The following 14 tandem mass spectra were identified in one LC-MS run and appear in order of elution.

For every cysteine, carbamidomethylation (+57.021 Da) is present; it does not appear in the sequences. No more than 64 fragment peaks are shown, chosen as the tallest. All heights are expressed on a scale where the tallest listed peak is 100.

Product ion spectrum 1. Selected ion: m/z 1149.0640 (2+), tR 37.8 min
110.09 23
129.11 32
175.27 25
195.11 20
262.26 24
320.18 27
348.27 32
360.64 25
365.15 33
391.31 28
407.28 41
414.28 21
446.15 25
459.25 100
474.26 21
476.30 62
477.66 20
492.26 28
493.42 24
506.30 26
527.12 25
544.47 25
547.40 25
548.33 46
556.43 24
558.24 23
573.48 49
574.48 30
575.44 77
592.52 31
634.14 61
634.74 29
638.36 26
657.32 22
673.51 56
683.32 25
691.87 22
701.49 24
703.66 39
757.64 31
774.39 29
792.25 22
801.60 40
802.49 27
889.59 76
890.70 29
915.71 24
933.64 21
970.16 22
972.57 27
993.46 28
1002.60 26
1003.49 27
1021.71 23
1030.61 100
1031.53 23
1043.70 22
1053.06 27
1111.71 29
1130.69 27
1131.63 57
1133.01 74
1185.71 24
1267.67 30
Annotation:
b9: 1030.61
b6: 673.51
y10++: 548.33
y12: 1267.67
y12++: 634.74
a7: 774.39
a9: 1002.60
b5: 544.47
y1: 175.27
y2: 262.26
b8: 915.71
b11-NH3: 1185.71
b9 isotope: 1031.53
imm H: 110.09
y13++: 691.87
y18++: 970.16
Suggested sequence: TKEANEEIDGDARPATSHLSR [0.90]
Bond coverage: 8 of 20

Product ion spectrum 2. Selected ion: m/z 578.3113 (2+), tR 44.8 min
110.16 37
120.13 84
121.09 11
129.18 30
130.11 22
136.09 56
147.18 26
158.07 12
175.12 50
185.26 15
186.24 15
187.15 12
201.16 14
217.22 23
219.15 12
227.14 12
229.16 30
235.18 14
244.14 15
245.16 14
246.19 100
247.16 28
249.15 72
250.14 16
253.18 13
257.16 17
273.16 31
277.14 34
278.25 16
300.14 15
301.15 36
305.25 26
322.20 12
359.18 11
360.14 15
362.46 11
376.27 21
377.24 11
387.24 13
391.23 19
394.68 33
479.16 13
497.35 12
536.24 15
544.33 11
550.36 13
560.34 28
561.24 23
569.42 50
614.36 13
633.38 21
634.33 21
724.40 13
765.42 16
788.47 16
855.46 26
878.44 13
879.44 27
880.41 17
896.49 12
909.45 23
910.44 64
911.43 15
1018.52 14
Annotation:
y2: 246.19
b8: 910.44
imm Y: 136.09
p-H2O++: 569.42
b2: 301.15
a2: 273.16
y1-H2O: 129.18
y2-NH3: 229.16
y1: 147.18
y8: 855.46
b8 isotope: 911.43
y3: 360.14
y9: 1018.52
Suggested sequence: HYPILDGNVK [0.99]
Bond coverage: 5 of 9

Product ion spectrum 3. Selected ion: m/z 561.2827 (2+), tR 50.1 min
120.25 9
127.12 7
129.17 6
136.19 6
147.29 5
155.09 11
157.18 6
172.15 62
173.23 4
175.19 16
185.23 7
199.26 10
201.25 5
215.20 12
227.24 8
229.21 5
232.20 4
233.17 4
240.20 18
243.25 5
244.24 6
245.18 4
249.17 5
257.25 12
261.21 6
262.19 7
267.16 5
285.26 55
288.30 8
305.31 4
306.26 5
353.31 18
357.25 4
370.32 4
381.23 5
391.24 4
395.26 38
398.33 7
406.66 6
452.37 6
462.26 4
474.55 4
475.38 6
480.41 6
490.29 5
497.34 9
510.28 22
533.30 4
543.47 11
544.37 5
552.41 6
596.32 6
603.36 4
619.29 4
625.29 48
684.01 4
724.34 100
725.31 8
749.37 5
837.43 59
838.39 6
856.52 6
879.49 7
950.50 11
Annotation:
y6: 724.34
b2: 172.15
y7: 837.43
b3: 285.26
y5: 625.29
y3: 395.26
y4: 510.28
y1: 175.19
a3: 257.25
y2-NH3: 215.20
y8: 950.50
b2-NH3: 155.09
b5: 497.34
y6 isotope: 725.31
b4: 398.33
b5-NH3: 480.41
imm Y: 136.19
y7 isotope: 838.39
y1-H2O: 157.18
b4-NH3: 381.23
b3-H2O: 267.16
a4: 370.32
y2: 232.20
Suggested sequence: GNLLVDDYGR [0.99]
Bond coverage: 8 of 9

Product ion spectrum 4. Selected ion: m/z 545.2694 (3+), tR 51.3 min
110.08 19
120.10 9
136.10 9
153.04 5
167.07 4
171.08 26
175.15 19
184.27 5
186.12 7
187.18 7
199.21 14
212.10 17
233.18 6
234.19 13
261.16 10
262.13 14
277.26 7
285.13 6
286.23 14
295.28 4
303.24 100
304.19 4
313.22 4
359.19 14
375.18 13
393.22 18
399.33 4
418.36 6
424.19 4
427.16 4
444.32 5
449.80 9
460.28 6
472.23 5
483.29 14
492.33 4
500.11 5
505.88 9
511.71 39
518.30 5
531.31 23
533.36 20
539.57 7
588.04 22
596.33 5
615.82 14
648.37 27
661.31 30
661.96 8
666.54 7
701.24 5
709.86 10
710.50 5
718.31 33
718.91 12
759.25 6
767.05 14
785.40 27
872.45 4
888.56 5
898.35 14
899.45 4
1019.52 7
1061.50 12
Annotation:
y2: 303.24
y12+++: 511.71
y11++: 718.31
y10++: 661.31
y6: 785.40
y5: 648.37
a2: 171.08
y8++: 531.31
y9++: 588.04
y4: 533.36
imm H: 110.08
y1: 175.15
y6++: 393.22
b2: 199.21
y12++: 767.05
y7: 898.35
y2-NH3: 286.23
y8: 1061.50
y7++: 449.80
imm F: 120.10
imm Y: 136.10
b11++: 666.54
b4: 460.28
y3: 418.36
y7 isotope: 899.45
b3: 313.22
Suggested sequence: TPNFLYLHDDDKR [0.99]
Bond coverage: 12 of 12

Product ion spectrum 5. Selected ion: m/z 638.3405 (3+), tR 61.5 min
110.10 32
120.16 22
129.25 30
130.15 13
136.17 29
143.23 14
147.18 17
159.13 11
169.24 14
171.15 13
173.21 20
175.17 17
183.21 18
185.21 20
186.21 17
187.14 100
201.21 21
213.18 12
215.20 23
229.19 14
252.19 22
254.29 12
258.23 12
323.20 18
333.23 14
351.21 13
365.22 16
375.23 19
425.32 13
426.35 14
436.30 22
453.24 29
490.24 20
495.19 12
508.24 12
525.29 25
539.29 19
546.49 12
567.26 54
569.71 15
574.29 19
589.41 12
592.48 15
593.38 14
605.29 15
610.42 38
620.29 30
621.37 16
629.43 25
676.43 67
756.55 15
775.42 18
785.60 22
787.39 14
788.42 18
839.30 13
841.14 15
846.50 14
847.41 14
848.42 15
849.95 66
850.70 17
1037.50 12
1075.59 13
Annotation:
a2: 187.14
y6: 676.43
y16++: 849.95
y16+++: 567.26
b12-H2O++: 610.42
b2: 215.20
y15++: 785.60
y4: 490.24
y3: 375.23
y7: 775.42
y1: 175.17
b11++: 569.71
y8: 846.50
y10: 1075.59
y5: 589.41
Suggested sequence: TIEARPGLDNAVSVDSIR [0.99]
Bond coverage: 10 of 17

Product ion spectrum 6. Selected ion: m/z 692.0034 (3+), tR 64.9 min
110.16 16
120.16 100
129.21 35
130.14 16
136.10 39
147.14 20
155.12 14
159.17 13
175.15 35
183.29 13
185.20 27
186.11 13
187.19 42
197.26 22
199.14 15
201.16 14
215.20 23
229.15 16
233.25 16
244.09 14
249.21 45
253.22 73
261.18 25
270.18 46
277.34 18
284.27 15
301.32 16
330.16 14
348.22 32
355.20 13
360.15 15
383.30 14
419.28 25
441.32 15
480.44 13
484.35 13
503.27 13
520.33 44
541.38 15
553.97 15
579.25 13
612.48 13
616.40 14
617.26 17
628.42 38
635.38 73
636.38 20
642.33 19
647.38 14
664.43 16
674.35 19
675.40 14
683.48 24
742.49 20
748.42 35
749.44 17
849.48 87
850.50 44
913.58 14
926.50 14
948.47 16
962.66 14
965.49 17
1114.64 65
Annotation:
imm F: 120.16
y8: 849.48
y6: 635.38
a2: 249.21
y5: 520.33
y8 isotope: 850.50
imm Y: 136.10
y7: 748.42
y1-H2O: 129.21
y3: 348.22
y2: 261.18
y4: 419.28
y1: 147.14
b2: 277.34
y7 isotope: 749.44
b9: 965.49
b6: 664.43
b3-H2O: 360.15
y9: 962.66
b6-NH3: 647.38
y5-NH3: 503.27
Suggested sequence: LYTTNADGEFITIDTASNK [0.99]
Bond coverage: 12 of 18

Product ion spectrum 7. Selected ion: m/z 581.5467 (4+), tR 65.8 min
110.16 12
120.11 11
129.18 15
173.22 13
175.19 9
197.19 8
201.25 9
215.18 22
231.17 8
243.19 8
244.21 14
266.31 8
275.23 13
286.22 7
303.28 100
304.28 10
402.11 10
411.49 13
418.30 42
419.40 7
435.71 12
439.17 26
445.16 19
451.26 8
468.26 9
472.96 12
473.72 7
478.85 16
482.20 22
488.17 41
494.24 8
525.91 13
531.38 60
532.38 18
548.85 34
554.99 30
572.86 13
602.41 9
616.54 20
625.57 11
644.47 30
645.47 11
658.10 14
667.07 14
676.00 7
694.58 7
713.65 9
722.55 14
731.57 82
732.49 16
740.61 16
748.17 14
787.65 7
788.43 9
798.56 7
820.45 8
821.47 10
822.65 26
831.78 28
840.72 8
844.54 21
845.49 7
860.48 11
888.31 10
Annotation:
y2: 303.28
y6: 731.57
y4: 531.38
y3: 418.30
y5: 644.47
a2: 215.18
y7: 844.54
b10-H2O++: 616.54
y4 isotope: 532.38
b12++: 740.61
y6 isotope: 732.49
b11-H2O++: 667.07
imm H: 110.16
imm F: 120.11
y5 isotope: 645.47
b10++: 625.57
y1: 175.19
y12++: 713.65
b2: 243.19
y4++: 266.31
b14++: 840.72
y2-NH3: 286.22
y17+++: 694.58
b11++: 676.00
y3 isotope: 419.40
y7 isotope: 845.49
Suggested sequence: EIKDQFHVDHTELSLIDQR [0.99]
Bond coverage: 11 of 18

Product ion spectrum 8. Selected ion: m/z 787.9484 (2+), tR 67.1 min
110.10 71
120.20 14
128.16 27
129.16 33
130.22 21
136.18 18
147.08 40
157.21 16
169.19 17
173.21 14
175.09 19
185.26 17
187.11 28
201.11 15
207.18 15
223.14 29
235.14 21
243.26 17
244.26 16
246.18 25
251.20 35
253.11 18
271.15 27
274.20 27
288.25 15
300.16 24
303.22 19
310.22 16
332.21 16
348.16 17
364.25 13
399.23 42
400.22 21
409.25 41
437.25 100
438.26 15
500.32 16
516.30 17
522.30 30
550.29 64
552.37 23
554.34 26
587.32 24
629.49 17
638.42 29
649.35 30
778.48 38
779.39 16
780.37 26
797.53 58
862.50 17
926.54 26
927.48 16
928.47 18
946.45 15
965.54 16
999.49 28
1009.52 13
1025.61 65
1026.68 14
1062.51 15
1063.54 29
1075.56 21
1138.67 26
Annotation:
b4: 437.25
imm H: 110.10
y10: 1025.61
b5: 550.29
y8: 797.53
y8++: 399.23
a4: 409.25
y1: 147.08
b7: 778.48
y1-H2O: 129.16
a5: 522.30
b6: 649.35
y12++: 638.42
b2: 187.11
y9: 926.54
y11: 1138.67
y2: 246.18
b3: 300.16
b9-H2O: 928.47
y6: 629.49
y5: 516.30
b7 isotope: 779.39
y9 isotope: 927.48
b9: 946.45
b4 isotope: 438.26
y10 isotope: 1026.68
Suggested sequence: GEIHIVEPALGNVVK [0.99]
Bond coverage: 10 of 14

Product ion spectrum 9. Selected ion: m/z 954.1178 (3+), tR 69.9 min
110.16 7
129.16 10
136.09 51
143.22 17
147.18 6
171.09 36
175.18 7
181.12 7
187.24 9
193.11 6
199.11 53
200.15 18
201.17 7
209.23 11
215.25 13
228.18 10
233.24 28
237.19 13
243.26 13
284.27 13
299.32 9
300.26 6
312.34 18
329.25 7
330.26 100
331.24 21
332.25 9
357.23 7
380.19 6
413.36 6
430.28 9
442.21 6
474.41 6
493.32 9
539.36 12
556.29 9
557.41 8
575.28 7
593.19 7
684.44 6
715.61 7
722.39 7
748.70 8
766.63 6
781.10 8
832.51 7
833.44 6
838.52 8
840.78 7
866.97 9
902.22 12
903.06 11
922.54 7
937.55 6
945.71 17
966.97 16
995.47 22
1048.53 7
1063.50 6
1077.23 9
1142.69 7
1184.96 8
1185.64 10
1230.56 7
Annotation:
y3: 330.26
imm Y: 136.09
y2: 233.24
b19++: 995.47
b3-NH3 or y3-H2O: 312.34
y2-H2O: 215.25
b17++: 902.22
b5-NH3: 539.36
y4: 493.32
b5: 556.29
b22++: 1184.96
b13++: 781.10
b3: 329.25
b8: 937.55
b4: 442.21
Suggested sequence: KAELNPQRPESFYGGGAEGYTDYPTL [0.90]
Bond coverage: 10 of 25

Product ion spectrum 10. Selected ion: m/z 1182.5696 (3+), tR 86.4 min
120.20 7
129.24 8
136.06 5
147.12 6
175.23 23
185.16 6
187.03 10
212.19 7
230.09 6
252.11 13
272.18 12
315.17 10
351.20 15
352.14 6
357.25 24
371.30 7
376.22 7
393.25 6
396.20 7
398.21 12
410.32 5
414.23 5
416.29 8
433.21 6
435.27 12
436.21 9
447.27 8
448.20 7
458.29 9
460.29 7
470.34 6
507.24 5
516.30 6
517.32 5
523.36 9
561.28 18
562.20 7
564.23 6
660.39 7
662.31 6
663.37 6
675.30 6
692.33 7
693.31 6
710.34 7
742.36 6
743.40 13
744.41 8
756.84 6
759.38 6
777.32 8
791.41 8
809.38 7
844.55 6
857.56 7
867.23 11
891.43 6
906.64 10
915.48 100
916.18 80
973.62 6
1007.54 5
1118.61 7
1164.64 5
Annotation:
y17++: 915.48
y3: 357.25
b5-H2O: 561.28
y7: 743.40
b4-H2O: 398.21
y16++: 867.23
b3: 315.17
b2: 187.03
y17-H2O++: 906.64
y4: 458.29
b7-H2O: 791.41
y7 isotope: 744.41
b4: 416.29
y8: 857.56
b6-H2O: 692.33
b6: 710.34
b7: 809.38
imm F: 120.20
y1: 147.12
imm Y: 136.06
Suggested sequence: GEQTYMVSENESTFIPPNTIHALENPGMTPLK [0.90]
Bond coverage: 12 of 31

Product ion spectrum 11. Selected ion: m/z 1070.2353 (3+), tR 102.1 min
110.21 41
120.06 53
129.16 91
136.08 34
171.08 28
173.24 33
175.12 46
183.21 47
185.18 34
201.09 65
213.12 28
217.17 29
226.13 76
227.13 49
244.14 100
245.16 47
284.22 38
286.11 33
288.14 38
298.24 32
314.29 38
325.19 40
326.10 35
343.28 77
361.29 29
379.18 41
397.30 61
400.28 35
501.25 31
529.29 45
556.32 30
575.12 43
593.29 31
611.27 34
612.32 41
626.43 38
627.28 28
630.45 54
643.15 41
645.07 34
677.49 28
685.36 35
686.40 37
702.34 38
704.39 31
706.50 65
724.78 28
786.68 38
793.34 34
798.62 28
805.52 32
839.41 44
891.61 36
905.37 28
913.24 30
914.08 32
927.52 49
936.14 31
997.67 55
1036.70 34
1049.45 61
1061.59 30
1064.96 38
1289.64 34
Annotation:
y2 or b2: 244.14
y1-H2O: 129.16
b3: 343.28
y2-H2O or b2-H2O: 226.13
b6: 630.45
y8: 927.52
b5: 529.29
b16++: 839.41
imm H: 110.21
y3 or b4: 400.28
y6: 685.36
y4: 501.25
y7: 798.62
b14++: 724.78
Suggested sequence: DKVGETPVSILAHTLDM[Oxidation]TPM[Oxidation]IEIAITRPK [0.85]
Bond coverage: 9 of 28

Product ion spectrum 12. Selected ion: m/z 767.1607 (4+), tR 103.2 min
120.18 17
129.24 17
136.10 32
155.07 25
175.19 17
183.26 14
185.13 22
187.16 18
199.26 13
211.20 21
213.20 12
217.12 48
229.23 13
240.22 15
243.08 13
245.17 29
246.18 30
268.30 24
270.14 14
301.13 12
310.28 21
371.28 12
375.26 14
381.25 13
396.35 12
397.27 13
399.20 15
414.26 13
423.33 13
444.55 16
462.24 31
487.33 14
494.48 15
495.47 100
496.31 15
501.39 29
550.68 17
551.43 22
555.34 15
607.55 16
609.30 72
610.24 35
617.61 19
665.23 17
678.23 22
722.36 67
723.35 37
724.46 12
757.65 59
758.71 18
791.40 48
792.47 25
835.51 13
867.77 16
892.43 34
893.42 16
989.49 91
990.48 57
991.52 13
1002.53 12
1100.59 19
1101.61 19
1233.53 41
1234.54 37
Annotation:
y9++: 495.47
y9: 989.49
y5: 609.30
y6: 722.36
b14++: 757.65
y9 isotope: 990.48
b7: 791.40
y11: 1233.53
y6 isotope: 723.35
y11 isotope: 1234.54
y5 isotope: 610.24
y8: 892.43
imm Y: 136.10
y4: 462.24
y2: 246.18
b9++: 501.39
b7 isotope: 792.47
b2: 185.13
b6: 678.23
b10: 1100.59
imm F: 120.18
y1: 175.19
b11++: 607.55
b16++: 867.77
y8 isotope: 893.42
a4: 399.20
y3: 375.26
y7: 835.51
b7++: 396.35
Suggested sequence: LANQHNIPLVIDNAYGVPFPGIIFSEAR [0.90]
Bond coverage: 18 of 27

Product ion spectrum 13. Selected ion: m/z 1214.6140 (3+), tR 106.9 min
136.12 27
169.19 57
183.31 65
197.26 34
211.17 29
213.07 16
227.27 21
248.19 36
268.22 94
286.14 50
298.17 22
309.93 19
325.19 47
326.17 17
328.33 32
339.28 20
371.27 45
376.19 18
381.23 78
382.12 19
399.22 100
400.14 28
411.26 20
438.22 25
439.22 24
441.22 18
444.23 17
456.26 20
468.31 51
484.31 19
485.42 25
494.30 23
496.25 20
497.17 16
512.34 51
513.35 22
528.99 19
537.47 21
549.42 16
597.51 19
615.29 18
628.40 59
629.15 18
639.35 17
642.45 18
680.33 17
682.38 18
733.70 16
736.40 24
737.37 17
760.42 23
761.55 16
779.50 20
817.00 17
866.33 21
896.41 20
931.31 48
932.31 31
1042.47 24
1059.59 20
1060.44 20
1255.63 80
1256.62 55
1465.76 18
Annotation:
b4: 399.22
b3-H2O: 268.22
y11: 1255.63
y11++: 628.40
y11 isotope: 1256.62
b5: 512.34
y4: 468.31
b3: 286.14
y8: 931.31
a4: 371.27
y2: 248.19
y8 isotope: 932.31
b4 isotope: 400.14
imm Y: 136.12
y9-NH3: 1042.47
y6: 760.42
b5-H2O: 494.30
b5 isotope: 513.35
y3: 411.26
y9: 1059.59
a5 or b9++: 484.31
y13: 1465.76
b7: 680.33
Suggested sequence: IATLLPAWTVGGSSYGNNNFLPIPVQGNYEGYTK [0.90]
Bond coverage: 12 of 33

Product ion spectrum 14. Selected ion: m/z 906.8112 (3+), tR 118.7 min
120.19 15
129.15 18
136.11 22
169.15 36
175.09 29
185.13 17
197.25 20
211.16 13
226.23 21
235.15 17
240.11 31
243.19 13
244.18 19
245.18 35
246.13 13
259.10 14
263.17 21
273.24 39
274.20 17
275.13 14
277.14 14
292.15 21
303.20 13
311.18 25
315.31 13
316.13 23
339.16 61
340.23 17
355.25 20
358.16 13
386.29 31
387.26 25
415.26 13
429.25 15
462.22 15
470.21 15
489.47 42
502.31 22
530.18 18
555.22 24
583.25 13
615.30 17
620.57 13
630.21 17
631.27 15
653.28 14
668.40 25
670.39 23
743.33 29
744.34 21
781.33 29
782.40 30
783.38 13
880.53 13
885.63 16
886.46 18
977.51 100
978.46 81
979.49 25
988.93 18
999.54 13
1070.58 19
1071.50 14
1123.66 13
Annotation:
y8: 977.51
b3: 339.16
y8++: 489.47
b2: 240.11
y6 or y13++: 781.33
b6: 743.33
y1: 175.09
a3: 311.18
y5: 668.40
imm Y: 136.11
b4: 502.31
b5: 630.21
y7 or y15++: 880.53
Suggested sequence: [Gln->pyro-Glu]-QQVYQLSEVVDKLDIPVLCYGLR [0.90]
Bond coverage: 8 of 22

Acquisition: The sample was sourced from Salmonella phage SPN3US. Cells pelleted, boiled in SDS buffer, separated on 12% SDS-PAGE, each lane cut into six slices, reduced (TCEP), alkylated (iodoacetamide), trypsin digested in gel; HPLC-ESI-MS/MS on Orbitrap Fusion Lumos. Conditions of this sample: material: cells; medium: M9CA medium with glucose. The protease here was trypsin. Mass spectrometer used: Orbitrap Fusion Lumos. Low-resolution MS/MS; allow 0.5 m/z on fragment masses.